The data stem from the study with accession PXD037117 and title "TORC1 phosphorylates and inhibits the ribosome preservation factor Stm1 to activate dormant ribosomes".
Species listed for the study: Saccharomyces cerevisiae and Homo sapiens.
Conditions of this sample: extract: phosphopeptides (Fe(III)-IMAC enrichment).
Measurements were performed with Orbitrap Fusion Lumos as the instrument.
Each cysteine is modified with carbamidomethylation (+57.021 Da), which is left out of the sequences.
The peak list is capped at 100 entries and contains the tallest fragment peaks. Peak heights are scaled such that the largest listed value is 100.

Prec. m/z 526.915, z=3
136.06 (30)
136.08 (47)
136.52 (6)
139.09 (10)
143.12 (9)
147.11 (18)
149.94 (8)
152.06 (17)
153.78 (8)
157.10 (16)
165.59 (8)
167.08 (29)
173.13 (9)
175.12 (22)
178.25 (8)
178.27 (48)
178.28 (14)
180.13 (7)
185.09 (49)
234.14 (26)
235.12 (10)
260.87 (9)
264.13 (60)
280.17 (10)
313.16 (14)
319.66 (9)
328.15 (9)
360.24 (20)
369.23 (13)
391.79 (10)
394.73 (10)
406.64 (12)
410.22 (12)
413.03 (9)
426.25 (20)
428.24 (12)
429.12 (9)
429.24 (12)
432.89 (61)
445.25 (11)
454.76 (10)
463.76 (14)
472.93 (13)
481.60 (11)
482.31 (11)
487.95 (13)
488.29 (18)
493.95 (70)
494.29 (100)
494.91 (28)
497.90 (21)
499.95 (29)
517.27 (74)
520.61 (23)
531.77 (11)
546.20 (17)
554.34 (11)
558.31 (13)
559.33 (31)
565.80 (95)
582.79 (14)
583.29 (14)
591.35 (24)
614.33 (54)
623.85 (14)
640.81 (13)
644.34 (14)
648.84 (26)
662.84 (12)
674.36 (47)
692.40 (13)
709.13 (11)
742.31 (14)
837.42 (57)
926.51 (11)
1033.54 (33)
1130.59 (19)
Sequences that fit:
1. SPS(ph)PPPVYDAQGKR (confidence 80%)
2. S(ph)PSPPPVYDAQGKR (confidence 20%)
The site of the modification is ambiguous.
Fragment annotation (first sequence): 136.08 (imm. Y); 157.10 (a2); 167.08 (b2-H2O); 175.12 (y1); 185.09 (b2); 280.17 (y5^2); 360.24 (y3); 488.29 (y4); 497.90 (y13^3); 517.27 (y9^2); 546.20 (b5); 559.33 (y5); 565.80 (y10^2); 614.33 (y11^2); 644.34 (b7-H3PO4); 648.84 (y12-H3PO4^2); 674.36 (y6); 742.31 (b7); 837.42 (y7); 1033.54 (y9); 1130.59 (y10)